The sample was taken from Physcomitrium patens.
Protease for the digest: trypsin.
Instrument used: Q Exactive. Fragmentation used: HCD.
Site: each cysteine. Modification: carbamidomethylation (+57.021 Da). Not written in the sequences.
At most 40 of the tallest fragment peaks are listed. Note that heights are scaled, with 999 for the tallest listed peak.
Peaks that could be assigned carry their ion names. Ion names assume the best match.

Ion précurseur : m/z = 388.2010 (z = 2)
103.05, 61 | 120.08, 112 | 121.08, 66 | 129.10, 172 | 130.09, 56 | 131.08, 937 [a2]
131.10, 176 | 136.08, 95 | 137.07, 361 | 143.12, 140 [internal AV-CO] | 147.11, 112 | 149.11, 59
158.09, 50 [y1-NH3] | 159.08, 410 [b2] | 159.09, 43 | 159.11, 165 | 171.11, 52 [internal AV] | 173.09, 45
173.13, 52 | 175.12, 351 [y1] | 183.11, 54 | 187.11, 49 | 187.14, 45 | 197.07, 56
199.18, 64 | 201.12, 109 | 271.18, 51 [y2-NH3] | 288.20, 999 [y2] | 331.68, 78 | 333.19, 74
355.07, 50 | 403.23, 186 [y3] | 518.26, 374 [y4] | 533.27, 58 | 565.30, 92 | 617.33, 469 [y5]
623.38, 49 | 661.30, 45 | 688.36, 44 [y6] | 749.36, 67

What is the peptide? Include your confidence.
1) SAVDDIR	99%

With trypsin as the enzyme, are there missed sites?
There are none.

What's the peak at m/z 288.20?
The signal at m/z 288.20 is annotated y2: the last 2 residues (IR), charge 1+.

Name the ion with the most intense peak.
Assignment for m/z 288.20: y2, i.e. the last 2 residues (IR), charge 1+.